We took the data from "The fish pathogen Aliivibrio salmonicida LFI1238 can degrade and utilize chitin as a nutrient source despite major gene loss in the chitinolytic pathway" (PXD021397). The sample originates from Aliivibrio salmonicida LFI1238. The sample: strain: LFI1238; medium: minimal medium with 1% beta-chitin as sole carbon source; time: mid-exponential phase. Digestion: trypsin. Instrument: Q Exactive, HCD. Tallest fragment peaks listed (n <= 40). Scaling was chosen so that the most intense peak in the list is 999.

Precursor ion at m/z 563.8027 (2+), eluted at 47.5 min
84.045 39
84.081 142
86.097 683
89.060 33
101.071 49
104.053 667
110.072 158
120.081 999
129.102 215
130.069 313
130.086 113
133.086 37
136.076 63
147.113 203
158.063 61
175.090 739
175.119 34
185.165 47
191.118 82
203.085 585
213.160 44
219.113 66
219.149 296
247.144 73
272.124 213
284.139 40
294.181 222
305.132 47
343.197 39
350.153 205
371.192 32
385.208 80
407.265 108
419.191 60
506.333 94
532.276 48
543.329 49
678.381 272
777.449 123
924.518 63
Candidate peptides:
* MAFVGDVLFK, 0.99
PTMs: none
Formula: C54H83N11O13S
Monoisotopic mass: 1125.5893 Da
Error: +1.4 ppm
Backbone bonds with an ion: 7 of 9
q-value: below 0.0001
Protein: Metallo-beta-lactamase (VSAL_I1782, B6EN56)
Location: 148-157
Measured neutral mass: 1125.591 Da
Residues whose order the peaks leave open: M1-A2, G5-D6
Peaks accounted for:
  120.081 Imm-F
  175.090 a(2)
  86.097 Imm-L/I
  104.053 Imm-M
  203.085 b(2)
  219.149 int(FV-CO)
  678.381 y(6)
  294.181 y(2)
  129.102 y(1)-H2O
  272.124 int(VGD)
  350.153 b(3)
  147.113 y(1)
  84.081 Imm-K-NH3
  777.449 y(7)
  130.086 y(1)-NH3
  407.265 y(3)
  506.333 y(4)
  191.118 int(AF-CO)
  385.208 int(GDVL)
  247.144 int(FV)
  219.113 int(AF)
  924.518 y(8)
  419.191 int(FVGD)
  185.165 int(VL-CO)
  213.160 int(VL)
  371.192 int(VGDV)